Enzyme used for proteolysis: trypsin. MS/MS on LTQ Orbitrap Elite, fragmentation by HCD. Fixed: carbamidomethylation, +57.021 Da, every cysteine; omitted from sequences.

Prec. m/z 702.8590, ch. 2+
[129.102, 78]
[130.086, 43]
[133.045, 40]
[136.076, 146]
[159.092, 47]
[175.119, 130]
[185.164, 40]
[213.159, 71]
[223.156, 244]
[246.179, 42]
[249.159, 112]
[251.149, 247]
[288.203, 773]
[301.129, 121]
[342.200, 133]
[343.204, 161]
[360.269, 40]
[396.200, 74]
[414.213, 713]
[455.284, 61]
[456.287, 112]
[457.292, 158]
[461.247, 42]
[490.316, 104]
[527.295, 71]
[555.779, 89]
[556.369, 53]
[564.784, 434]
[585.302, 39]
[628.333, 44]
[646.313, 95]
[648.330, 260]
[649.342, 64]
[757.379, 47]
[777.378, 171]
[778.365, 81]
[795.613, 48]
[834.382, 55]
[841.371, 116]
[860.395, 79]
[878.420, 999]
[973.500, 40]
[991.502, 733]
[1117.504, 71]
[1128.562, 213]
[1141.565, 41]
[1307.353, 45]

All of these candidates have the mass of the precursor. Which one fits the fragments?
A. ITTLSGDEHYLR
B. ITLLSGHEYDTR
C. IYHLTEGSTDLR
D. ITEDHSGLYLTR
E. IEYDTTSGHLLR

Answer C: IYHLTEGSTDLR.

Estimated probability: 99%
Fragment annotation: [(136.076, "imm Y"), (175.119, "y1"), (223.156, "HL-CO internal"), (249.159, "a2"), (251.149, "HL internal"), (288.203, "y2"), (301.129, "YH internal"), (396.200, "b3-H2O"), (414.213, "b3"), (527.295, "b4"), (555.779, "y10-H2O++"), (564.784, "y10++"), (646.313, "y11++"), (648.330, "y6"), (757.379, "b6"), (777.378, "y7"), (878.420, "y8"), (973.500, "y9-H2O"), (991.502, "y9"), (1117.504, "b10"), (1128.562, "y10")]